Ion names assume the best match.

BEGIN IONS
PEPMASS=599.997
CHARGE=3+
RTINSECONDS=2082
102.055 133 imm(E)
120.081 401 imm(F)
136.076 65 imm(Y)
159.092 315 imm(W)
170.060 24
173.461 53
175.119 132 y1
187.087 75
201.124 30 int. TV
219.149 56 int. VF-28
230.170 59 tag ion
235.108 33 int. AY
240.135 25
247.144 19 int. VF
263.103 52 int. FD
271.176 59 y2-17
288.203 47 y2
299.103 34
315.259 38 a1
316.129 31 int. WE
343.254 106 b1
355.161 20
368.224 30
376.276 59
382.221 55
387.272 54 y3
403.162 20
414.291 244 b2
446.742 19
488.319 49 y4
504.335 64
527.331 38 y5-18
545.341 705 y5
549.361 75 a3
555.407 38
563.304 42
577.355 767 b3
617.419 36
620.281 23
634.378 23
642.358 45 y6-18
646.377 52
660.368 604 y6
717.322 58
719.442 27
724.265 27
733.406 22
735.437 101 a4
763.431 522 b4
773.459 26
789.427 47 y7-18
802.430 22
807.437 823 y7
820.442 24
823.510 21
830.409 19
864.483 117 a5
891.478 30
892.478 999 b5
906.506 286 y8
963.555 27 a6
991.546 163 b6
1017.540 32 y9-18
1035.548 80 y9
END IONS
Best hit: (+229.16)-IAYWEVFDGTVIR
Match probability: 0.99
Mods: a TMT 6/10/11-plex tag on the N-terminus
Theoretical neutral mass: 1796.9664 Da
Explained intensity: 88%
Bonds covered: 12 of 12
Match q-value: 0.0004
Order not shown by the fragments: none

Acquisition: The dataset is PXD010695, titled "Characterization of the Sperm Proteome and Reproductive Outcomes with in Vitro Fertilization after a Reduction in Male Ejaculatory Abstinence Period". Species: Homo sapiens. Conditions of this sample: material: sperm from semen; clinical group: normal. Digestion enzyme: trypsin. The measurements used Orbitrap Fusion as the mass spectrometer and HCD for fragmentation.